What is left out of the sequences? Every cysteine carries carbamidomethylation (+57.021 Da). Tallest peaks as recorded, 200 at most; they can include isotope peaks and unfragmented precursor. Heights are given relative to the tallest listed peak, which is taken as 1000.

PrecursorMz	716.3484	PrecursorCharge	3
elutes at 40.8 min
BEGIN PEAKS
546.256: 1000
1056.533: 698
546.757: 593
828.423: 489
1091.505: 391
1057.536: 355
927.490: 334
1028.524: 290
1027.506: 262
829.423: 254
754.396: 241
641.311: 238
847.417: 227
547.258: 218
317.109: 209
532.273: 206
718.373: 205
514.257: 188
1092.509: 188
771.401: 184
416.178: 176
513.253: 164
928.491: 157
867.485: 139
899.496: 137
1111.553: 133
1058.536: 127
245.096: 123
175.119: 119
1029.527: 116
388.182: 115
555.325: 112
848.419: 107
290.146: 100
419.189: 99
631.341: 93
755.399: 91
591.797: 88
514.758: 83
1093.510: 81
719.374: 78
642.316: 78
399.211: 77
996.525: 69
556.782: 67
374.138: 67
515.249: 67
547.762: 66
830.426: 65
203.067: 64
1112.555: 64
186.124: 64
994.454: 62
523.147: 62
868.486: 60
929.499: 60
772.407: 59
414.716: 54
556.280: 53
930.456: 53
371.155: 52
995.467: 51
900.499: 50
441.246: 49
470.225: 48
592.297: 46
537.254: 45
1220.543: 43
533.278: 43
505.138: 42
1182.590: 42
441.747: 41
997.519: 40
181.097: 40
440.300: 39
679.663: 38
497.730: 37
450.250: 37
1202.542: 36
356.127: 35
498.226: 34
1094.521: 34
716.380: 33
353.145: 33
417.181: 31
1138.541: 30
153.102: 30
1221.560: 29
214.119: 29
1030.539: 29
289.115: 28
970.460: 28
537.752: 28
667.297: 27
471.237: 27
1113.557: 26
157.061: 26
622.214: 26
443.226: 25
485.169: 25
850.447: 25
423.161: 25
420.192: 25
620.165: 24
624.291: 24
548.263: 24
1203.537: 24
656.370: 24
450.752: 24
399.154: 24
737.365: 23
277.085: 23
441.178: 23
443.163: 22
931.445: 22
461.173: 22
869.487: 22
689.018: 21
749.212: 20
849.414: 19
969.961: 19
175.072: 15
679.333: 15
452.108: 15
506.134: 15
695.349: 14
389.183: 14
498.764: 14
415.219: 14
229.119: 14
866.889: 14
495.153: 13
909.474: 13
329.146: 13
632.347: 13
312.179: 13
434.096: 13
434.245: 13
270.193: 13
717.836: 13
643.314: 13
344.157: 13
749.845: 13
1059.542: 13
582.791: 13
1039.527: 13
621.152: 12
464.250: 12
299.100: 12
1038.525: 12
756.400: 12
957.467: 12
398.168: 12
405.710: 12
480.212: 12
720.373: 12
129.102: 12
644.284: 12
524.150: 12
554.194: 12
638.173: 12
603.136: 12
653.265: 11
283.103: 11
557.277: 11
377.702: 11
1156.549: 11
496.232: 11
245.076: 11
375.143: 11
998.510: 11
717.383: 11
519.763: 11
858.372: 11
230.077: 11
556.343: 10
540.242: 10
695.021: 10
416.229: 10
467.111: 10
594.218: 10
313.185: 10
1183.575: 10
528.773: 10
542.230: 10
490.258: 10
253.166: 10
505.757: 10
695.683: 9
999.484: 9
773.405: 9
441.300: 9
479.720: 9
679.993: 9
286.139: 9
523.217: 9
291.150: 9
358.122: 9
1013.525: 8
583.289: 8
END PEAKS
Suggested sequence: LRAVDTDGVEPM(ox)ESVLEDR
Reliability: 0.99
Mods: oxidation on M12
Chemical formula: C88H147N25O35S
Explained intensity: 64%
Bonds covered: 16 of 18
Protein match: Glutamyl-tRNA(Gln) amidotransferase subunit C, mitochondrial (GATC, O43716)
Protein's organism: Homo sapiens
Neutral mass: 2146.023 Da
Residues the ladder does not order: L1-R2, A3-V4
Labelled peaks:
- 175.119: y1
- 229.119: internal VE
- 245.076: internal ED
- 245.096: internal PM(ox)
- 253.166: b2-NH3
- 270.193: b2
- 277.085: internal M(ox)E
- 286.139: internal AVD
- 290.146: y2
- 291.150: y2 13C
- 356.127: internal EPM(ox)-H2O
- 374.138: internal EPM(ox)
- 375.143: internal EPM(ox) 13C
- 405.710: b8-H2O^2
- 414.716: b8^2
- 415.219: b8^2 13C
- 419.189: y3
- 420.192: y3 13C
- 440.300: b4
- 441.300: b4 13C
- 461.173: internal PM(ox)ES
- 464.250: b9^2
- 497.730: y8^2
- 514.257: y4-H2O
- 515.249: y4-NH3
- 519.763: b10-H2O^2
- 528.773: b10^2
- 532.273: y4
- 533.278: y4 13C
- 537.254: y9-H2O^2
- 537.752: y9-H2O^2 13C
- 546.256: y9^2
- 546.757: y9^2 13C
- 547.258: y9^2 13C2
- 547.762: y9^2 13C3
- 555.325: b5
- 631.341: y5
- 632.347: y5 13C
- 656.370: b6
- 718.373: y6
- 719.374: y6 13C
- 720.373: y6 13C2
- 749.845: b14-H2O^2
- 771.401: b7
- 772.407: b7 13C
- 773.405: b7 13C2
- 828.423: b8
- 829.423: b8 13C
- 830.426: b8 13C2
- 847.417: y7
- 848.419: y7 13C
- 899.496: a9
- 900.499: a9 13C
- 909.474: b9-H2O
- 927.490: b9
- 928.491: b9 13C
- 929.499: b9 13C2
- 930.456: y8-CH4SO
- 994.454: y8
- 1027.506: y9-CH4SO
- 1038.525: b10-H2O
- 1039.527: b10-H2O 13C
- 1056.533: b10
- 1057.536: b10 13C
- 1058.536: b10 13C2
- 1059.542: b10 13C3
- 1091.505: y9
- 1092.509: y9 13C
- 1093.510: y9 13C2
- 1094.521: y9 13C3
- 1156.549: y10-CH4SO
- 1202.542: y10-H2O
- 1203.537: y10-H2O 13C
- 1220.543: y10

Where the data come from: The material is from Homo sapiens. Protein digestion was performed with trypsin. Fragmentation was done with HCD.